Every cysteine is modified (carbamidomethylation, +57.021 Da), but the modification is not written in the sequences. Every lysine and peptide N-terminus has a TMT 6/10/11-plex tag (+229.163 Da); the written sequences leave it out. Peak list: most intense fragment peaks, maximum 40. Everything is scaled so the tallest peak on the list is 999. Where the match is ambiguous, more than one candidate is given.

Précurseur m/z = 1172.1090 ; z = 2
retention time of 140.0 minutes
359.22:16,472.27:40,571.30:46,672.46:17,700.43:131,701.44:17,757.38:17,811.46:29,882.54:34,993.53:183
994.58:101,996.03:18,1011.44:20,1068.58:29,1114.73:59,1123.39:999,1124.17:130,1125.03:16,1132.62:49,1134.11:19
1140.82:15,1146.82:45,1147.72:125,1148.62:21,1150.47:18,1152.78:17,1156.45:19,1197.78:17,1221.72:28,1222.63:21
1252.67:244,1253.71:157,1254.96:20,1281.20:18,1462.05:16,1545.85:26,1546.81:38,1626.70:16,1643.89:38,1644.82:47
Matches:
1. ELVEPLT(ph)PSGEAPNQALLR	0.98
Mods: phosphorylation on T7
Calculated monoisotopic mass: 2342.2086 Da
Error: -2.2 ppm
Share of listed intensity explained: 69%
Bond coverage: 7 of 18
From protein: Epidermal growth factor receptor (EGFR, P00533)
Residues: 687-705
Order not shown by the fragments: L2-V3, L6-T7, P8-S9, G10-A12, P13-R19
Peak annotations:
359.22:16 b1,472.27:40 ?,571.30:46 b3,672.46:17 ?,700.43:131 b4,701.44:17 b4 isotope,757.38:17 ?,811.46:29 y7,882.54:34 ?,993.53:183 b7-H3PO4 or y9-H2O
994.58:101 ?,996.03:18 ?,1011.44:20 ?,1068.58:29 y10,1114.73:59 ?,1123.39:999 prec-H3PO4++,1124.17:130 ?,1125.03:16 ?,1132.62:49 ?,1134.11:19 ?
1140.82:15 ?,1146.82:45 ?,1147.72:125 ?,1148.62:21 ?,1150.47:18 ?,1152.78:17 ?,1156.45:19 ?,1197.78:17 ?,1221.72:28 ?,1222.63:21 ?
1252.67:244 y12,1253.71:157 y12 isotope,1254.96:20 ?,1281.20:18 ?,1462.05:16 ?,1545.85:26 y15-H3PO4,1546.81:38 y14,1626.70:16 ?,1643.89:38 y15,1644.82:47 y15 isotope

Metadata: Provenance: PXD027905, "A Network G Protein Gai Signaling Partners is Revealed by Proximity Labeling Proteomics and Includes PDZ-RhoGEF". The sample was obtained from Homo sapiens. The proteins underwent trypsin digestion. Spectra from Orbitrap Fusion, fragmentation method CID. Low-resolution MS/MS; allow 0.5 m/z on fragment masses.